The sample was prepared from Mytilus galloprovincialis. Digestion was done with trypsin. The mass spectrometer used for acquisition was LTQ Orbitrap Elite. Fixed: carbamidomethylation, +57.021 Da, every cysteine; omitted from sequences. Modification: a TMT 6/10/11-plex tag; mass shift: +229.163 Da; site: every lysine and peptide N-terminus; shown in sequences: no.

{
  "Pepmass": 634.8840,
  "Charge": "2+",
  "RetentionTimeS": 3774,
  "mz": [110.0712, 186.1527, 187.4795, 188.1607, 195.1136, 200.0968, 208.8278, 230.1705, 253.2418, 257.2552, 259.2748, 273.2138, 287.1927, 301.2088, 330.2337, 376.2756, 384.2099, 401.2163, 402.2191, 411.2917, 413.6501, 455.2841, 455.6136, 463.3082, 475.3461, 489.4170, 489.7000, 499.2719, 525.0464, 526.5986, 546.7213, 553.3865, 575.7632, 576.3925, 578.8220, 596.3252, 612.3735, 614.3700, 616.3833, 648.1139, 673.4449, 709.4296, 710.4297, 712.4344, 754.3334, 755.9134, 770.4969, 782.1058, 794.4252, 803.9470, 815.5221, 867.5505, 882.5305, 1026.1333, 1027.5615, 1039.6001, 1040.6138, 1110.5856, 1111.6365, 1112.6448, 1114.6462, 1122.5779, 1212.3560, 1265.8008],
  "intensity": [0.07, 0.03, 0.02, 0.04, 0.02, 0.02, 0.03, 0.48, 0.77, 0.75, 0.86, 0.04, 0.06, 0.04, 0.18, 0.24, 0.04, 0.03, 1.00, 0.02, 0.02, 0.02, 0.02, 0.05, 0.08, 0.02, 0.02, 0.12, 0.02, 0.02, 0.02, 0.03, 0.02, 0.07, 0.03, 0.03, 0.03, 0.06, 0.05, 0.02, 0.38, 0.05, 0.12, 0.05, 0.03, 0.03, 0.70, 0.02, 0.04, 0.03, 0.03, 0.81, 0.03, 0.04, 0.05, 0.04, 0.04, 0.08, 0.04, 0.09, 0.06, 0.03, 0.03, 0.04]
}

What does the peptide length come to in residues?
It has 8 residues.

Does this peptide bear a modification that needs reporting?
No, none.

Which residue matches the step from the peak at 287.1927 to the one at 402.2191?
It works out to 115.0264, which fits aspartate (D) (residue mass 115.0269).

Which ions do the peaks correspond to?
376.28 [y1 +K], 475.35 [y2 +V], 576.39 [y3 +T], 673.44 [y4 +P], 770.50 [y5 +P], 867.55 [y6 +P], 287.19 [b1 +G], 402.22 [b2 +D], 499.27 [b3 +P], 596.33 [b4 +P], 794.43 [b6 +PT], 384.21 [b2-H2O], 195.11 [internal PP], 230.17 [cleaved tag]

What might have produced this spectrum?
GDPPPTVK
ID confidence: secure
Alternative assignments: none

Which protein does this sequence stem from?
Hemicentin (MGAL_10B052986, A0A8B6GHQ6), residues 58 to 65 (shared; other genes: 1).